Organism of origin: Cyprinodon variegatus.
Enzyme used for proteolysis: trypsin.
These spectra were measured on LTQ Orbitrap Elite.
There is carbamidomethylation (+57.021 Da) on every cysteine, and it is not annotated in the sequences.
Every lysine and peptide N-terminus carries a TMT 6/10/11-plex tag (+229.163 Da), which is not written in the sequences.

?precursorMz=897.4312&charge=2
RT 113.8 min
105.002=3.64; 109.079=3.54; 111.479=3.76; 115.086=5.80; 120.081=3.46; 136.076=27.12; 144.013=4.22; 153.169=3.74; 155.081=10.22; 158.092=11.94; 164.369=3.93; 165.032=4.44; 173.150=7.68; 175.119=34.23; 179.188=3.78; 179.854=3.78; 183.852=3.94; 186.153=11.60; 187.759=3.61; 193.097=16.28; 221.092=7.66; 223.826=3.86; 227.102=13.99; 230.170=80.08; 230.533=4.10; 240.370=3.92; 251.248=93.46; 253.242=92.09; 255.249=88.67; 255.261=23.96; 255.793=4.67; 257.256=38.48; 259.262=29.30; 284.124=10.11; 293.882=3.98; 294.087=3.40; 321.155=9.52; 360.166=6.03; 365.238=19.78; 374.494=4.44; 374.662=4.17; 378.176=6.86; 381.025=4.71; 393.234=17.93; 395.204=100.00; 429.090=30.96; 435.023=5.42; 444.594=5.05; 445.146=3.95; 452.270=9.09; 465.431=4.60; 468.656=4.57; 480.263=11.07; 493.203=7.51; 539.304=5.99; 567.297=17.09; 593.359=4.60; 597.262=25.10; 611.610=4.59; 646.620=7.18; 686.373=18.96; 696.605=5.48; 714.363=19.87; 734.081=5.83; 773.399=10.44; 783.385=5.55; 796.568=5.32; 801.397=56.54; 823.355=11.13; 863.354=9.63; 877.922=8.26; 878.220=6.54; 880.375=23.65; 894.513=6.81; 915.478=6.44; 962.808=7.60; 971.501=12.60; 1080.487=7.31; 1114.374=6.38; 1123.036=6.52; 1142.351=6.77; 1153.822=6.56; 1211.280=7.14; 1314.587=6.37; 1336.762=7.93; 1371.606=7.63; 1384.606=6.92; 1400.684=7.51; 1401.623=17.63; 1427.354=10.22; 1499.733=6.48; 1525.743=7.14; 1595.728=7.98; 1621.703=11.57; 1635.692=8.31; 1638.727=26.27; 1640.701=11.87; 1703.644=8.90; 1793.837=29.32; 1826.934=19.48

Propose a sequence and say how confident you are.
YSSFSIGPESDGYR
Probability correct: 99%

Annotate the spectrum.
  395.204 y3
  230.170 cleaved tag
  801.397 b5
  175.119 y1
  136.076 immonium Y
  597.262 y5
  880.375 y8
  714.363 b4
  365.238 a1
  686.373 a4
  393.234 b1
  1401.623 y13
  567.297 b3
  971.501 b7
  158.092 y1-NH3
  823.355 y7
  480.263 b2
  773.399 a5
  284.124 int. GPE
  863.354 y8-NH3
  321.155 y2-NH3
  452.270 a2
  493.203 y4-NH3
  1080.487 y10
  1384.606 y13-NH3
  378.176 y3-NH3
  1314.587 y12
  539.304 a3
  783.385 b5-H2O
  120.081 immonium F

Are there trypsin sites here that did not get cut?
Zero.

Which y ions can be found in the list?
y1, y3, y5, y7, y8, y10, y12 and y13.